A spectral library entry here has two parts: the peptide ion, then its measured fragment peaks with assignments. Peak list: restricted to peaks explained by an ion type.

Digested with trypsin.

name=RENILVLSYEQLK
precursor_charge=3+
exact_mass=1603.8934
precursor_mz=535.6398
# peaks
147.108   21% (y1)
201.122   26% (int(LS))
260.201   11% (y2)
269.124   11% (b2-NH3)
313.685   16% (b5++)
370.247   11% (y3-H2O)
371.224   11% (y3-NH3)
400.182   25% (b3)
485.282   42% (a4)
499.292   16% (y4-H2O)
513.276   73% (b4)
517.302   21% (y4)
626.373   64% (b5)
680.369   21% (y5)
697.432   21% (a6)
725.437   100% (b6)
767.384   94% (y6)
838.516   26% (b7)
880.487   63% (y7)
979.526   28% (y8)
ID confidence: 0.99